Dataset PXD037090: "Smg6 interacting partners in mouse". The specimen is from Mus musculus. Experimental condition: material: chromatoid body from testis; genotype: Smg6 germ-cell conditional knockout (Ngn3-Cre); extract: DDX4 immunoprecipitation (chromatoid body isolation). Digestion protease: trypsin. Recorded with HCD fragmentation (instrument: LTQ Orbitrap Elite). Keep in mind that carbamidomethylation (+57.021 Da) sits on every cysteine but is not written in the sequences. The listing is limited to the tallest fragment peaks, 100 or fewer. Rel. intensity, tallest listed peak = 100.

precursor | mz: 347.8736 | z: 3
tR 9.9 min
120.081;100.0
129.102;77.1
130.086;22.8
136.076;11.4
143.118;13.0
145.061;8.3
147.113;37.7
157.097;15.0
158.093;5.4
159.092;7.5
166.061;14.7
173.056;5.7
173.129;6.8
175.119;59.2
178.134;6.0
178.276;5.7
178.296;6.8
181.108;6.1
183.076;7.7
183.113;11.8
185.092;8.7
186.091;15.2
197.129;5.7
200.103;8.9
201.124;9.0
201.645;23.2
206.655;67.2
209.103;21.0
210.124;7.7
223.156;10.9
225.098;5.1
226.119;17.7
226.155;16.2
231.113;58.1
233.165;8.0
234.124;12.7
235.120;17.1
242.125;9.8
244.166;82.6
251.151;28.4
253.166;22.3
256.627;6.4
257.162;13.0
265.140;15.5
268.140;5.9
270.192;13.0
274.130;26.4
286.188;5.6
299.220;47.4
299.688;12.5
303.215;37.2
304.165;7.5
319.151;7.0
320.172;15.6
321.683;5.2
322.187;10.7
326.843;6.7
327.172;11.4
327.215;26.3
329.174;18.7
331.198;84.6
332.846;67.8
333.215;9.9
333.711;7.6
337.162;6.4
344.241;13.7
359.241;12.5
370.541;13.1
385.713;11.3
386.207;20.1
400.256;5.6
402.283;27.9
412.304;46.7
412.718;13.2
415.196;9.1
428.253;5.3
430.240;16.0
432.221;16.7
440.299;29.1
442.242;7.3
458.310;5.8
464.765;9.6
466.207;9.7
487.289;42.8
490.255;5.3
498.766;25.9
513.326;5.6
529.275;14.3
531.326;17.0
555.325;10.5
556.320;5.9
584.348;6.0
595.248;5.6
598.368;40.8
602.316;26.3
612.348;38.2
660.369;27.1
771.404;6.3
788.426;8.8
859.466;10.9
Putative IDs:
- IKISAPQER - probable
Theoretical neutral mass: 1040.5978 Da
Precursor mass error: +1.1 ppm
Order not shown by the fragments: K2-A5
Peak assignments:
175.119 → y1 +R
304.165 → y2 +E
432.221 → y3 +Q
529.275 → y4 +P
265.140 → y4++
464.765 → y8++
158.093 → y1-NH3
415.196 → y3-NH3
256.627 → y4-NH3++